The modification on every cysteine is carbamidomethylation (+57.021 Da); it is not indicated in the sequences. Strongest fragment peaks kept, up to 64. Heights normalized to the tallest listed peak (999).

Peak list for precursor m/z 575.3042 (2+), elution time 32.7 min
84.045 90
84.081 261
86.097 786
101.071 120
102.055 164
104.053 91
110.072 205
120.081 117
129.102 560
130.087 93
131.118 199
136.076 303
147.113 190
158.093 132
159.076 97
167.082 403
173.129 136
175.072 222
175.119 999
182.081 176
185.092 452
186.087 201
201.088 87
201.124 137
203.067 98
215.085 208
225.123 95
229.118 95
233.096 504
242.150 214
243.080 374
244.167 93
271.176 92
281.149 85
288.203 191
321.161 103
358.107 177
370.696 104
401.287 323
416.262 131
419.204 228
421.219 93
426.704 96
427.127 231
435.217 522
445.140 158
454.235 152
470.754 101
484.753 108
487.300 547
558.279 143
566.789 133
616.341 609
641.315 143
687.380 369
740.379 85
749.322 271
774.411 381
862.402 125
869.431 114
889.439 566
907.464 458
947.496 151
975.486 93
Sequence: GQYREDLLR
Confidence: probable, 90%
Mods: none | Chemical formula: C49H80N16O16 | Intensity explained: 28% | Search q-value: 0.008 | From protein: Beta-1,6-glucan active enzyme, family GH16 (Esi_0100_0034, D8LC98) | Location: 659-667 | Organism: Ectocarpus siliculosus | Neutral mass: 1148.594 Da | Order not fixed by the main ion series: G1-Q2, Y3-D6
Fragment matches: y(1) (175.119); imm. L/I (86.097); y(3) (401.287); imm. Y (136.076); b(6) (749.322); b(2) (186.087); y(2) (288.203); imm. E (102.055); y(7)-NH3 (947.496); precursor-NH3²⁺ (566.789); a(2) (158.093); b(7) (862.402); imm. Q (101.071); b(8) (975.486); y(2)-NH3 (271.176); imm. E-H2O (84.045)
Probably mixed in: EMDSAEAQIR [z=2] - y(3) (416.262); y(4) (487.300); y(5) (616.341); y(6) (687.380); y(7) (774.411); y(8) (889.439)

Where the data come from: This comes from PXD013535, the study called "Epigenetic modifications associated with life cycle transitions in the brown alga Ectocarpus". The sample is from Ectocarpus siliculosus. The sample: strain: Ec32; material: histones from isolated nuclei; extract: acid-extracted histones, SDS-PAGE gel band, protease digest. The enzyme used for digestion was trypsin. Setup: Q Exactive HF-X, HCD.